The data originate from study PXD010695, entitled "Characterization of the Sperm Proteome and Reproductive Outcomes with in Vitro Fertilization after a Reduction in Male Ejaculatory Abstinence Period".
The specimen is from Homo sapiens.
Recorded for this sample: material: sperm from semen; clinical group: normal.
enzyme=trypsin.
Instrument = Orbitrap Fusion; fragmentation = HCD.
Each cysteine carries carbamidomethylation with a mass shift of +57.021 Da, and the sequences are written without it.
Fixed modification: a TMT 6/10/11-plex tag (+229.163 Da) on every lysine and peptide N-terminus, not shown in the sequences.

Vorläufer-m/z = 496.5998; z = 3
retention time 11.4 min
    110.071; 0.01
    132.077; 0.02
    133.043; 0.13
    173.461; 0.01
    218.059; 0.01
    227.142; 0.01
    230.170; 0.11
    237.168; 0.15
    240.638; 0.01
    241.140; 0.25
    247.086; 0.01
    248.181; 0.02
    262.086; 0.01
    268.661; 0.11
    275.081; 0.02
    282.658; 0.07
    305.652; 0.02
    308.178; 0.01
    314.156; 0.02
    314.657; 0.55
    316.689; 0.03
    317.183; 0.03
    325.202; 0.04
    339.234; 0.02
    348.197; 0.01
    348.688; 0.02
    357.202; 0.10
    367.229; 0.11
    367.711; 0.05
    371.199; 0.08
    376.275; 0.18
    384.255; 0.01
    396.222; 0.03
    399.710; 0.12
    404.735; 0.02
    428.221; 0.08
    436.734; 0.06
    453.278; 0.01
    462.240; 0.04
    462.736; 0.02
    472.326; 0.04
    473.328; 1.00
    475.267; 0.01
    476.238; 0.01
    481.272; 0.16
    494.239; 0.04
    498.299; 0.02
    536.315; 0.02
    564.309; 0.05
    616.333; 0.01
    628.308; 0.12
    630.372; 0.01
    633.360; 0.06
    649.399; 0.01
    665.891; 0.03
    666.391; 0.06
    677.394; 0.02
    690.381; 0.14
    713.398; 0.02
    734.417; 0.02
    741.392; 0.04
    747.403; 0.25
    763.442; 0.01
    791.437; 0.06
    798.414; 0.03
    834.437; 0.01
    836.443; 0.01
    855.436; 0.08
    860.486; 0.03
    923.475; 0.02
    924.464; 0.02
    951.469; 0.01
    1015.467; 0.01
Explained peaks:
H immonium 110.071
C(cam) immonium 133.043
GC internal 218.059
tag ion 230.170
y2²⁺ 237.168
b2²⁺ 241.140
NM[Oxidation] internal 262.086
GGC internal 275.081
b3-H2O²⁺ 305.652
b3²⁺ 314.657
y3²⁺ 317.183
a1 339.234
b1 367.229
b4²⁺ 371.199
y1 376.275
b5²⁺ 399.710
b6²⁺ 428.221
a2 453.278
y2 473.328
p-CH4SO³⁺ 475.267
b2 481.272
b3-CH4SO 564.309
y3-NH3 616.333
b3 628.308
y3 633.360
b4-CH4SO 677.394
y4 690.381
a4 713.398
b5-CH4SO 734.417
b4 741.392
y5 747.403
b6-CH4SO 791.437
b5 798.414
b6 855.436
y6 860.486
b7-CH4SO 951.469
b7 1015.467
Suggested sequence: HNM[Oxidation]LGGCPK
Reliability: 99%
Calculated monoisotopic mass: 1486.7790 Da
Error: -1.0 ppm
Explained intensity: 79%
Bonds covered: 8 of 8
Protein: Glutathione S-transferase class-mu 26 kDa isozyme (P08515)